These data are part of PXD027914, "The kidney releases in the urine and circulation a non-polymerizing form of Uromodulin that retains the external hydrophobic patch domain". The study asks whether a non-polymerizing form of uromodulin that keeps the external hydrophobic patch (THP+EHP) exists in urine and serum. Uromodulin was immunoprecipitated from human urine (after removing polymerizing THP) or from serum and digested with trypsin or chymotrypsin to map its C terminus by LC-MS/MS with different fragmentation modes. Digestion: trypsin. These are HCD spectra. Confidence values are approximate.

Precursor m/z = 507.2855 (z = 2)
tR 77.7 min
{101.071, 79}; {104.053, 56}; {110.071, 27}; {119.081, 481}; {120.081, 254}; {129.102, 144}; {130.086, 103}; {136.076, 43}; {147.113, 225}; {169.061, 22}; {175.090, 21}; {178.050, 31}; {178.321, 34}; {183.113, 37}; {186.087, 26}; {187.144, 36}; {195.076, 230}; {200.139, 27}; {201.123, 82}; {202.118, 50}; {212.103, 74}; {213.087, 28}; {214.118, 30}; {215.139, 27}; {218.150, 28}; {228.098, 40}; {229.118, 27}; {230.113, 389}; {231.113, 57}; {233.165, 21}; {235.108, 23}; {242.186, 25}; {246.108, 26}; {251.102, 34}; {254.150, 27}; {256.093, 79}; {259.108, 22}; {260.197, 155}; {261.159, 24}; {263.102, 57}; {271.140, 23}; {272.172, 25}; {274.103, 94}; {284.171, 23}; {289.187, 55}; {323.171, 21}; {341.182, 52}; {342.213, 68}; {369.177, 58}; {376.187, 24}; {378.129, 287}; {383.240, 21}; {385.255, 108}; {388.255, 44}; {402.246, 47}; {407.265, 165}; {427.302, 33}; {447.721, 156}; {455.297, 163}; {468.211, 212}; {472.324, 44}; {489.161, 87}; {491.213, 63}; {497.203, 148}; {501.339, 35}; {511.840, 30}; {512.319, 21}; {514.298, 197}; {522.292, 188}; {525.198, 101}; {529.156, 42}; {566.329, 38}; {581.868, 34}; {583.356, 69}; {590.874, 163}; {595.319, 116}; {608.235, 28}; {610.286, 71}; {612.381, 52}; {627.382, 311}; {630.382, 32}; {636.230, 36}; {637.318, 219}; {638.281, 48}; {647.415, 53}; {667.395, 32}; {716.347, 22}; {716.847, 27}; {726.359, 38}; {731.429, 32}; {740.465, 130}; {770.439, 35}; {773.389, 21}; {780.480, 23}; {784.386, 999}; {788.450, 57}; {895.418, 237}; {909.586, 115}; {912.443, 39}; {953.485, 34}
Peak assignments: 272.172: y2; 385.255: y3; 514.298: y4; 627.382: y5; 740.465: y6; 274.103: b3; 256.093: b3-H2O; 369.177: b4-H2O; 246.108: a3
Leading candidate: DGTLIEIRP
Estimated confidence: 0.90
PTMs: none; Formula: C44H76N12O15; Calculated monoisotopic mass: 1012.5553 Da; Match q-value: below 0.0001; Neutral mass: 1012.556 Da
Apparently also in the isolation window: KGGVLQFGTELVAAK (3+, m/z 506.63): 147.113: y1; 218.150: y2; 289.187: y3; 342.213: b4; 388.255: y4; 455.297: b5; 501.339: y5; 583.356: b6; 630.382: y6; 731.429: y7; 788.450: y8